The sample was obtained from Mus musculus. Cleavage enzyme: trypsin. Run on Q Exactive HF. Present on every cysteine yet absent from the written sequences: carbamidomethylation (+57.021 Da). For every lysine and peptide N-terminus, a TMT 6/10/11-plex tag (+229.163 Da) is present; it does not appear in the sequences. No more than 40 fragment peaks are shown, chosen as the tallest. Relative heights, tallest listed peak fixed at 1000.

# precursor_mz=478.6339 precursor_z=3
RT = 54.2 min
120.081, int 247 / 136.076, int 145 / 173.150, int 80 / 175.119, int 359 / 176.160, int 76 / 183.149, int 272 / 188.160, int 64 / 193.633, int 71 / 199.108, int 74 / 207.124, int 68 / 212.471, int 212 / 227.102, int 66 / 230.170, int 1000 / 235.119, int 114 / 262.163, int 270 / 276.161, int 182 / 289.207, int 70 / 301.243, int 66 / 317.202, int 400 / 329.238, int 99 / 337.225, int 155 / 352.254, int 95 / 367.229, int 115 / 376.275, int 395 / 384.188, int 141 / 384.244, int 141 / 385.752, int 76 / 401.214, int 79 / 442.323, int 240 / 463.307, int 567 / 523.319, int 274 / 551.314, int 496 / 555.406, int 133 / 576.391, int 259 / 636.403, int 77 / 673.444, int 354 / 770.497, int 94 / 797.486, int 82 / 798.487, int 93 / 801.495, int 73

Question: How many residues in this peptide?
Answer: The peptide has 9 residues.

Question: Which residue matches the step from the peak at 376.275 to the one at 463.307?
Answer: The step is 87.032; serine (S) has residue mass 87.032 and matches it.

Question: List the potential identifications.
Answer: SPHLPPLSK
Confidence: almost certain
Could also be: none in contention

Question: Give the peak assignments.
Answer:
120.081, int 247 unknown / 136.076, int 145 unknown / 173.150, int 80 unknown / 175.119, int 359 unknown / 176.160, int 76 unknown / 183.149, int 272 unknown / 188.160, int 64 unknown / 193.633, int 71 unknown / 199.108, int 74 unknown / 207.124, int 68 internal PH-CO / 212.471, int 212 unknown / 227.102, int 66 unknown / 230.170, int 1000 intact tag / 235.119, int 114 internal PH / 262.163, int 270 unknown / 276.161, int 182 b3++ / 289.207, int 70 a1 / 301.243, int 66 unknown / 317.202, int 400 b1 / 329.238, int 99 unknown / 337.225, int 155 y4++ / 352.254, int 95 unknown / 367.229, int 115 unknown / 376.275, int 395 y1 / 384.188, int 141 unknown / 384.244, int 141 unknown / 385.752, int 76 y5++ / 401.214, int 79 unknown / 442.323, int 240 unknown / 463.307, int 567 y2 / 523.319, int 274 a3 / 551.314, int 496 b3 / 555.406, int 133 unknown / 576.391, int 259 y3 / 636.403, int 77 unknown / 673.444, int 354 y4 / 770.497, int 94 y5 / 797.486, int 82 unknown / 798.487, int 93 unknown / 801.495, int 73 unknown

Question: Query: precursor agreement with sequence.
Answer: The computed m/z is 478.6342; the error is therefore -0.6 ppm.